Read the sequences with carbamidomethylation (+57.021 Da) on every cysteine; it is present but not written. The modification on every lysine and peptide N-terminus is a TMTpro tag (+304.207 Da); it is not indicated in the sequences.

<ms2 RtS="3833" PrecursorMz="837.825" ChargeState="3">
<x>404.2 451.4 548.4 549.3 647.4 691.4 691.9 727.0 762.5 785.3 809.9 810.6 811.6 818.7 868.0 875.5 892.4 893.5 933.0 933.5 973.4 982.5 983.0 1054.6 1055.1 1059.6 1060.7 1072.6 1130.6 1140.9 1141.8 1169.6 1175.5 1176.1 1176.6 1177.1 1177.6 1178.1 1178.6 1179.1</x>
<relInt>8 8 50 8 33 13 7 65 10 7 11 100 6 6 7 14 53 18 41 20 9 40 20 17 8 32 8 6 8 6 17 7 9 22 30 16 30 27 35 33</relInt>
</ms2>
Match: VGTNTDGKAPSIDVPK
Confidence in the match: 99%
Chemical formula: C92[13C]21H190N22[15N]6O34
Monoisotopic mass: 2510.4526 Da
Explained intensity: 64%
Bonds covered: 10 of 15
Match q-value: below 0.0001
Precursor neutral mass: 2510.453 Da
Order taken from the database: G2-T5, G7-K8, P10-S11
Assigned peaks:
* 451.4 = y1 +K
* 548.4 = y2 +P
* 647.4 = y3 +V
* 762.5 = y4 +D
* 875.5 = y5 +I
* 1059.6 = y7 +PS
* 1130.6 = y8 +A
* 810.6 = y10^2 +GK
* 868.0 = y11^2 +D
* 1054.6 = y15^2
* 404.2 = b1 +V
* 892.4 = b6
* 691.4 = b8^2 +GK
* 727.0 = b9^2 +A
* 933.0 = b13^2
* 982.5 = b14^2 +V
* 809.9 = b11-H2O^2
* 973.4 = b14-H2O^2
* 549.3 = y2 iso1
* 893.5 = b6 iso1
* 1060.7 = y7 iso1

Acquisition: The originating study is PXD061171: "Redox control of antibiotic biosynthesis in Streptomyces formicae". The analysed material came from Streptomyces formicae. Recorded for this sample: material: whole-cell biomass; medium: SFM agar; time: 5 days growth. The protease here was trypsin. Spectra were recorded on Orbitrap Eclipse using CID fragmentation. MS2 resolution: low (0.5 m/z tolerance).